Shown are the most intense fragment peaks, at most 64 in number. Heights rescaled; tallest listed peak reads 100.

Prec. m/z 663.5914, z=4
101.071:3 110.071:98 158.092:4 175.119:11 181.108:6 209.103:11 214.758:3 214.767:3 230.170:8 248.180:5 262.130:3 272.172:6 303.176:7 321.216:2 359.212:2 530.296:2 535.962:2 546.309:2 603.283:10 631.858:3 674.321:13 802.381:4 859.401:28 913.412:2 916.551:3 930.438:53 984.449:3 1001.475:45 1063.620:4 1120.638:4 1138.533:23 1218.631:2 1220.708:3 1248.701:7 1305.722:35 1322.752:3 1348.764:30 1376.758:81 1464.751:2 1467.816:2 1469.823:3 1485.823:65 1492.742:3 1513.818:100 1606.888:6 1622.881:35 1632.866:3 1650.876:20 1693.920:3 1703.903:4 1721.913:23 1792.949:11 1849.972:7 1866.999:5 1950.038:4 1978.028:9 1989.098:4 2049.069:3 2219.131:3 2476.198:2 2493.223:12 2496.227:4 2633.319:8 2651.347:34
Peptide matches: {"[TMT6plex]-EAEK[TMT6plex]FGQGAHHAAGQAGNEAGR": 0.99}
Calculated mass: 2650.3366 Da; Organism: Homo sapiens
Ions assigned: Imm-Q at 101.071, Imm-H at 110.071, y1-NH3 at 158.092, y1 at 175.119, internal AH-CO at 181.108, internal AH at 209.103, cleaved tag at 230.170, y3 at 303.176, b1 at 359.212, y6 at 603.283, y7 at 674.321, y8 at 802.381, y9 at 859.401, y10-NH3 at 913.412, b4 at 916.551, y10 at 930.438, y11-NH3 at 984.449, y11 at 1001.475, b5 at 1063.620, b6 at 1120.638, y12 at 1138.533, a7 at 1220.708, b7 at 1248.701, b8 at 1305.722, a9 at 1348.764, b9 at 1376.758, a10 at 1485.823, b10 at 1513.818, a11 at 1622.881, b11-H2O at 1632.866, b11 at 1650.876, a12 at 1693.920, b12-H2O at 1703.903, b12 at 1721.913, b13 at 1792.949, b14 at 1849.972, a15 at 1950.038, b15 at 1978.028, b16 at 2049.069, precursor at 2651.347

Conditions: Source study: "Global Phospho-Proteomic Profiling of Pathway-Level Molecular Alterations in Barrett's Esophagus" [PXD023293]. The sample derives from Homo sapiens. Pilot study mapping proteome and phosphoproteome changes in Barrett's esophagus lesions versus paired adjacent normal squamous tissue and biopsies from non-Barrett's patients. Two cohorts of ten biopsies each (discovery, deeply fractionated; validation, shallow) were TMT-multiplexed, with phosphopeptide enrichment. Experimental condition: material: esophageal biopsy; multiplexed: Barrett's esophagus, paired adjacent normal and non-Barrett's control biopsies. The protein sample was treated with trypsin for digestion. The instrument in this experiment was Q Exactive HF-X. These are deconvoluted peaks, so an ion of higher charge, the precursor included, can appear at its 1+ m/z.